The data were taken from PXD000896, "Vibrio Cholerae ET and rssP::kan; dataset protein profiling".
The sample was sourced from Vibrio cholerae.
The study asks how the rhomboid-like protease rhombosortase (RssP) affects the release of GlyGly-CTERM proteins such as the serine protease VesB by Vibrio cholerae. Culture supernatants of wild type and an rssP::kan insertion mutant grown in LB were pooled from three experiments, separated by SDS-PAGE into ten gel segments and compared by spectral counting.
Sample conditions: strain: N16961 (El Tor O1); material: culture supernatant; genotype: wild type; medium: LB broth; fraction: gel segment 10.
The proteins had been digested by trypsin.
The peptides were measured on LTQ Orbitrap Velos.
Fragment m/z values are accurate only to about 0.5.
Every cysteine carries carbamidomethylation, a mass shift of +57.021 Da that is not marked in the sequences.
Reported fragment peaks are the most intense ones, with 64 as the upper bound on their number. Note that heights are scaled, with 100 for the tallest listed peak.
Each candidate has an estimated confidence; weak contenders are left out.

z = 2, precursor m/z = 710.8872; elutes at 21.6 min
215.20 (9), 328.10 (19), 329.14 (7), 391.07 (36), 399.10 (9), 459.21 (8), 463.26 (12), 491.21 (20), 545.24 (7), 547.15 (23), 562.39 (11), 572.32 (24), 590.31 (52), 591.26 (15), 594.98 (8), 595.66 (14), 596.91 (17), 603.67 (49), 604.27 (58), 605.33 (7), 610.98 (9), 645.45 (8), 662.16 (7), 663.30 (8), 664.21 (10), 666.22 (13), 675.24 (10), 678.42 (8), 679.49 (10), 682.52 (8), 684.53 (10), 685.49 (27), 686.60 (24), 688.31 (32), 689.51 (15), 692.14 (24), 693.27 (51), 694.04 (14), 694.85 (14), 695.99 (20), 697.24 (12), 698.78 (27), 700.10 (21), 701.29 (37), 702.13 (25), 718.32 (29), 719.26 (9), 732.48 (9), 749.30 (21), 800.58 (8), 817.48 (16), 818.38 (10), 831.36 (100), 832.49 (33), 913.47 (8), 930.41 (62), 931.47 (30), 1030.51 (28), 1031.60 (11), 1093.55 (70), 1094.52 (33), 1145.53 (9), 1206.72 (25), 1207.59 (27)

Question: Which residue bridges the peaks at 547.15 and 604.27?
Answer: A residue mass of 57.02, that of glycine (G), matches the observed gap of 57.12.

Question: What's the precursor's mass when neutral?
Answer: With 1.00728 as the proton mass, (m/z − 1.00728) × 2 = 1419.760 Da.

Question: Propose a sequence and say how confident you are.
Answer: TLLYVINGGVDEK
ID confidence: very strong

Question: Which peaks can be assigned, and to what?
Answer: 391.07 (y3) | 547.15 (y5) | 604.27 (y6) | 718.32 (y7) | 831.36 (y8) | 930.41 (y9) | 1093.55 (y10) | 1206.72 (y11) | 603.67 (y11 2+) | 215.20 (b2) | 328.10 (b3) | 491.21 (b4) | 590.31 (b5) | 817.48 (b7) | 1030.51 (b10) | 1145.53 (b11) | 594.98 (y11-H2O 2+) | 572.32 (b5-H2O) | 800.58 (b7-NH3) | 913.47 (b9-H2O) | 463.26 (a4) | 562.39 (a5) | 591.26 (b5 isotope) | 605.33 (y6 isotope) | 719.26 (y7 isotope) | 818.38 (b7 isotope) | 832.49 (y8 isotope) | 1031.60 (b10 isotope) | 1094.52 (y10 isotope)

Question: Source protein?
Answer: Formate acetyltransferase (pflB, A0ABD7SLP2), residues 440 to 452; it is shared, with other genes numbering 1.

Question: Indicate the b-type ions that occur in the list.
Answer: b2, b3, b4, b5, b7, b10 and b11.

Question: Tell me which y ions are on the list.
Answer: y3, y5, y6, y7, y8, y9, y10 and y11.

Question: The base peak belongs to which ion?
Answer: The ion y8 gives the peak at m/z 831.36; it corresponds to the last 8 residues (INGGVDEK), charge 1+.